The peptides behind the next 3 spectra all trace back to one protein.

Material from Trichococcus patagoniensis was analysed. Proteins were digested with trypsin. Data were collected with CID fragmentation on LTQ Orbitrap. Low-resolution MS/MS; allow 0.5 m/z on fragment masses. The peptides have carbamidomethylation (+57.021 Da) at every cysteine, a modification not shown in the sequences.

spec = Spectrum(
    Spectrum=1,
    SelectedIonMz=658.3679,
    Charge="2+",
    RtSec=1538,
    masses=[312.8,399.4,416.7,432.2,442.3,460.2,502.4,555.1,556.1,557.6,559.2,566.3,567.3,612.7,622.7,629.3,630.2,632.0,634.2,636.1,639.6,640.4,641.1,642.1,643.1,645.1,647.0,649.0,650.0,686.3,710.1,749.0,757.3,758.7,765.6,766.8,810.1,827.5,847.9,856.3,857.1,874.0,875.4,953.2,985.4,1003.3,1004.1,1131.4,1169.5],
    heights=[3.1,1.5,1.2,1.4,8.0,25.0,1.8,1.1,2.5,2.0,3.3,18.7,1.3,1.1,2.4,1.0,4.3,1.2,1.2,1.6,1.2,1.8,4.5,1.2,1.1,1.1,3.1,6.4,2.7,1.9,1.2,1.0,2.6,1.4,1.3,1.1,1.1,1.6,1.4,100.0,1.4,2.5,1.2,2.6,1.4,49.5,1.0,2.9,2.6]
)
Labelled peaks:
* 559.2 = y5
* 630.2 = y6 +A
* 856.3 = y8 +PE
* 1003.3 = y9 +F
* 1131.4 = y10 +K
* 566.3 = y10^2+
* 622.7 = y11^2+ +L
* 460.2 = b4
* 757.3 = b7 +PEA
* 1169.5 = b11
* 442.3 = b4-H2O
* 857.1 = y8 M+1
* 1004.1 = y9 M+1
Proposed peptide: ALKFPEAPVSEK
P(correct): 99%

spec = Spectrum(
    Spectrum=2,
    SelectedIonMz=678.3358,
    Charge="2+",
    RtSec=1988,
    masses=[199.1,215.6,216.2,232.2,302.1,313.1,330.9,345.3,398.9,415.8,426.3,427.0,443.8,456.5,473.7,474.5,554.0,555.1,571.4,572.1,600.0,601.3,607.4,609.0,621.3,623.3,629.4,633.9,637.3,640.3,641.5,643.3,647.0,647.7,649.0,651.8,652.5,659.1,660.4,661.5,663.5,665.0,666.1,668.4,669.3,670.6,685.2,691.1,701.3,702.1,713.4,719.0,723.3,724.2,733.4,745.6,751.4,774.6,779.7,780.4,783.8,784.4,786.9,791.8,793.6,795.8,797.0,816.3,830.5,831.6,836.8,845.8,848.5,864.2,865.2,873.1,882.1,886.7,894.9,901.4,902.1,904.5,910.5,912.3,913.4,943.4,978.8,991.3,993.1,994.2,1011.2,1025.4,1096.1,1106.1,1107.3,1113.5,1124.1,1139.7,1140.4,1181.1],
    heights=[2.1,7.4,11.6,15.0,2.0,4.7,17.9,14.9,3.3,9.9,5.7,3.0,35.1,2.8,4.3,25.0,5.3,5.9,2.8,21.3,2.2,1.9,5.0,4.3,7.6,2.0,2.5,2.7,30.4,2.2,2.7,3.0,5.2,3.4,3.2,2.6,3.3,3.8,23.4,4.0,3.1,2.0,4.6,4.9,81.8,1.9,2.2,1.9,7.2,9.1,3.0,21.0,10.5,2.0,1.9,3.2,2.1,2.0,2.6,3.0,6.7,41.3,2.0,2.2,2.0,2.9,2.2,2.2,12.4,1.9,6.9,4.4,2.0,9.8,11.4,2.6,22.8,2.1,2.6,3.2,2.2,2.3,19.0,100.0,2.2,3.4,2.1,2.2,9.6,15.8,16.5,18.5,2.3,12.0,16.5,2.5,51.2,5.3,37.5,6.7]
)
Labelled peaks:
* 232.2 = y2 +GR
* 345.3 = y3 +I
* 637.3 = y5 +YE
* 784.4 = y6 +F
* 912.3 = y7 +Q
* 1025.4 = y8 +I
* 1140.4 = y9 +D
* 216.2 = b2 +NT
* 330.9 = b3 +D
* 443.8 = b4 +I
* 572.1 = b5 +Q
* 719.0 = b6 +F
* 882.1 = b7 +Y
* 1011.2 = b8 +E
* 1124.1 = b9 +I
* 313.1 = b3-H2O
* 555.1 = b5-NH3
* 701.3 = b6-H2O
* 702.1 = b6-NH3
* 864.2 = b7-H2O
* 865.2 = b7-NH3
* 993.1 = b8-H2O
* 994.2 = b8-NH3
* 1107.3 = b9-NH3
* 669.3 = parent-H2O^2+
* 913.4 = y7 M+1
Proposed peptide: NTDIQFYEIGR
P(correct): 99%

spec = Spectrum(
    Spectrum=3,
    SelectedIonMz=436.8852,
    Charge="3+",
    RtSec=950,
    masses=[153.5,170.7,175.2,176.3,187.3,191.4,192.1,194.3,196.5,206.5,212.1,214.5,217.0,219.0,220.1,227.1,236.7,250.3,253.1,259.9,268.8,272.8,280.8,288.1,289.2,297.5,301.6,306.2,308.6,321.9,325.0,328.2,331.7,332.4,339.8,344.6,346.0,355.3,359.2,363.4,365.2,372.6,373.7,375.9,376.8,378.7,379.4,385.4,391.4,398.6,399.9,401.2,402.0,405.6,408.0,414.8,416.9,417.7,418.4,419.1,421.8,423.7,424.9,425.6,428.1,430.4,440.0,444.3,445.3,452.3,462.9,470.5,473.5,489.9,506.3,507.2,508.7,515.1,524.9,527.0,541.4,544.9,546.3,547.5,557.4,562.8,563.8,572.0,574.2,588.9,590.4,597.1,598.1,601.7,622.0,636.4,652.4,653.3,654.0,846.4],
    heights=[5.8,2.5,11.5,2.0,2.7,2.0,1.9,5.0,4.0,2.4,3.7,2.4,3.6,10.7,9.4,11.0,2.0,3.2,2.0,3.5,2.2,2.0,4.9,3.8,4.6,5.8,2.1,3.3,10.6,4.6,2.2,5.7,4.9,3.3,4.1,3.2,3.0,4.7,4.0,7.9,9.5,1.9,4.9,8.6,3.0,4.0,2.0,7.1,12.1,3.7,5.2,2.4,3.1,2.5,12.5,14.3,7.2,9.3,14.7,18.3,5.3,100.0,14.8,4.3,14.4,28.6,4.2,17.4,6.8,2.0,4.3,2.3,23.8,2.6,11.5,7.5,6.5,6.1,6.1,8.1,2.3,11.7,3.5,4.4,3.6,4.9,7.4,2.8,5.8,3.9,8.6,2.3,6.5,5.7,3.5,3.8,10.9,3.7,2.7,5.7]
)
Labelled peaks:
* 175.2 = y1 +R
* 846.4 = y7
* 423.7 = y7^2+
* 473.5 = y8^2+ +V
* 590.4 = y10^2+ +YA
* 418.4 = b7^2+
* 414.8 = y7-H2O^2+
Proposed peptide: EYAVEDKEGIR
P(correct): 99%

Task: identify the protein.
Phenylalanine--tRNA ligase beta subunit (pheT, A0A2T5IKM8).

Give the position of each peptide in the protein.
ALKFPEAPVSEK (193-204), EYAVEDKEGIR (531-541), NTDIQFYEIGR (573-583).

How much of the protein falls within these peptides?
Residue count: 34 covered of 804 total (4%).